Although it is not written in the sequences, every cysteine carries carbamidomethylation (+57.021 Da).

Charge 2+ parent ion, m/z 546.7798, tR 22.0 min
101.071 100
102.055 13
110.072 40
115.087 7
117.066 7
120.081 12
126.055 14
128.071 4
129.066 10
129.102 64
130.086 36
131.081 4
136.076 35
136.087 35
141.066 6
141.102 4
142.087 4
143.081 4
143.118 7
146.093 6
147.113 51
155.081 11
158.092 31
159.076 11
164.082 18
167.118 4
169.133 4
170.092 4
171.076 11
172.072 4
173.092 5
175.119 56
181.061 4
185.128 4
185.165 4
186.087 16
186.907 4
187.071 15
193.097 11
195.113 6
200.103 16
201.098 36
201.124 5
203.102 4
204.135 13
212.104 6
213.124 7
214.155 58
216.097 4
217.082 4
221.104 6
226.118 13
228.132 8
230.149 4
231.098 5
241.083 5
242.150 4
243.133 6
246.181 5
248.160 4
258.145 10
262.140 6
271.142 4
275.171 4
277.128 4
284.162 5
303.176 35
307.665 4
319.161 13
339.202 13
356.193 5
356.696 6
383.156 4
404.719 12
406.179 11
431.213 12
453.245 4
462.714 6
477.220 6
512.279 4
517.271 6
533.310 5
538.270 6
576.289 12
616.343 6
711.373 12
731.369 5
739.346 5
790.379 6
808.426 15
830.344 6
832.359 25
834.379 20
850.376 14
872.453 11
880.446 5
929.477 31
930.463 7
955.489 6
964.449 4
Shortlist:
1. (+26.02)-HGGQAVVDGAR	0.80
Precursor neutral mass: 1091.545 Da
Annotated peaks:
175.12	y1
303.18	y3
517.27	y5
616.34	y6
872.45	y9
929.48	y10
164.08	b1
221.10	b2
406.18	b4
477.22	b5
576.29	b6
790.38	b8
158.09	y1-NH3
136.09	a1
538.27	prec-NH3++
356.19	int(GQAV)
101.07	Imm-Q
110.07	Imm-H

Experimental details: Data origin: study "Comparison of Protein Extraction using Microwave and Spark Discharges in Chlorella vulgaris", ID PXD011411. Species of origin: Chlorella vulgaris. Conditions of this sample: material: whole cells; treatment: spark discharge; extract: pellet; time: directly processed. Proteins were cut into peptides with trypsin. Run on Q Exactive, fragmented with HCD.